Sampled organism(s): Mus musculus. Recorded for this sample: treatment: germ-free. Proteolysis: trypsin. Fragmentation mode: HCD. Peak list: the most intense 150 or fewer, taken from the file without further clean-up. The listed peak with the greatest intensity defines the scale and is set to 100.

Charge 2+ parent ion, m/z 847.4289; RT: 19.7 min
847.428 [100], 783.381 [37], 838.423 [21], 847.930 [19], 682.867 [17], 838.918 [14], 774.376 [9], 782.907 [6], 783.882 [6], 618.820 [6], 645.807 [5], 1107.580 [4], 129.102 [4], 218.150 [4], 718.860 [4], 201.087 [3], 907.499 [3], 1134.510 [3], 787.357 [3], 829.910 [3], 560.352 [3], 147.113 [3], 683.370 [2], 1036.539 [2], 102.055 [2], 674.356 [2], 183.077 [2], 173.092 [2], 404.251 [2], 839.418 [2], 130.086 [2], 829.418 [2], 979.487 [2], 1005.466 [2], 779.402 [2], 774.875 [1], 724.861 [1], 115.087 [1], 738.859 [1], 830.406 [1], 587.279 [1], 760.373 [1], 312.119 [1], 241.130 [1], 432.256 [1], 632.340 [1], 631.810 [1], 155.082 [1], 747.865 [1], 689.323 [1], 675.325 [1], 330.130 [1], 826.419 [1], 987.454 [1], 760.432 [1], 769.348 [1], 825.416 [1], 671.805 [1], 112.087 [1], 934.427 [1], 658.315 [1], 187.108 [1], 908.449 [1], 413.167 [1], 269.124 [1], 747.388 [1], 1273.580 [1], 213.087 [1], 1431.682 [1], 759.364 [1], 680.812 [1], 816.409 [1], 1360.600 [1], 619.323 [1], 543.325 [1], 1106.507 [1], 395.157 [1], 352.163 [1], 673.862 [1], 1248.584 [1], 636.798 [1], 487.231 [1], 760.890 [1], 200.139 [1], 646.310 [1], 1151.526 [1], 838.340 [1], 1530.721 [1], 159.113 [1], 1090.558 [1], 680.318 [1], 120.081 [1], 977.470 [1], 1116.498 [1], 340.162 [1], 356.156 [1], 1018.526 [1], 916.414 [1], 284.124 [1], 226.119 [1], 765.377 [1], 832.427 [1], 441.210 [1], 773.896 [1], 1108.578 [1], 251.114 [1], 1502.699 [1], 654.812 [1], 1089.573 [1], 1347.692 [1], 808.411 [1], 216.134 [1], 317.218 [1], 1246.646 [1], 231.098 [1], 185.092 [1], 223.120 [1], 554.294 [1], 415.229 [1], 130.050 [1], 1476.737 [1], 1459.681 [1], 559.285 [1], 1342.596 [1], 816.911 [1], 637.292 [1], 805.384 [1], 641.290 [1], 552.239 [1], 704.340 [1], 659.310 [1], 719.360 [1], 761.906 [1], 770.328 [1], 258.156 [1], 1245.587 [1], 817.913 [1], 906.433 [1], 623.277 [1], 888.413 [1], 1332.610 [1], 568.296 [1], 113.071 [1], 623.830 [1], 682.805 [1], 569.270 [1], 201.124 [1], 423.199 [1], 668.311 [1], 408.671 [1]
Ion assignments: y1 = 147.113, y2 = 218.150, y3 = 317.218, y4 = 404.251, y5 = 560.352, y7 = 760.432, y8 = 907.499, y9 = 1036.539, y10 = 1107.580, y10 2+ = 554.294, y11 2+ = 632.340, y12 2+ = 682.867, y13 2+ = 747.388, y14 2+ = 782.907, b2 = 201.087, b3 = 330.130, b5 = 587.279, b6 = 658.315, b7 = 787.357, b8 = 934.427, b9 = 1005.466, b10 = 1134.510, b11 2+ = 645.807, b12 2+ = 689.323, b13 2+ = 738.859, b14 2+ = 774.376, y1-H2O = 129.102, y1-NH3 = 130.086, y2-H2O = 200.139, y2-NH3 = 201.124, y5-NH3 = 543.325, y9-H2O = 1018.526, y10-H2O = 1089.573, y10-NH3 = 1090.558, y11-NH3 = 1246.646, y11-NH3 2+ = 623.830, y12-NH3 = 1347.692, y12-H2O 2+ = 673.862, y12-NH3 2+ = 674.356, y14-H2O 2+ = 773.896, b2-H2O = 183.077, b3-H2O = 312.119, b4-H2O = 413.167, b5-H2O = 569.270, b6-NH3 = 641.290, b7-H2O = 769.348, b7-NH3 = 770.328, b8-H2O = 916.414, b9-H2O = 987.454, b10-H2O = 1116.498, b11-NH3 = 1273.580, b11-H2O 2+ = 636.798, b11-NH3 2+ = 637.292, b12-H2O 2+ = 680.318, b12-NH3 2+ = 680.812, b13-NH3 = 1459.681, b14-NH3 = 1530.721, b14-H2O 2+ = 765.377, a1 = 102.055, a2 = 173.092, a5 = 559.285, a7 = 759.364, a8 = 906.433, a9 = 977.470, a10 = 1106.507, precursor-H2O 2+ = 838.423, precursor 2+ = 847.428, SV-CO internal = 159.113, SV internal = 187.108, ET-H2O internal = 213.087, ET internal = 231.098, TR internal = 258.156, immonium R-NH3 = 112.087, immonium F = 120.081, b11 2+ 13C = 646.310, y12 2+ 13C = 683.370, b14 2+ 13C = 774.875, precursor-H2O 2+ 13C = 838.918, precursor-H2O 2+ 13C2 = 839.418, precursor 2+ 13C = 847.930, y10 13C = 1108.578
Sequence: EAETRAEFAERSVAK (0.99)
PTMs: none | Formula: C71H116N22O26 | Monoisotopic mass: 1692.8431 Da | Cleavages seen: 14 of 14 | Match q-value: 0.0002 | Order not shown by the fragments: none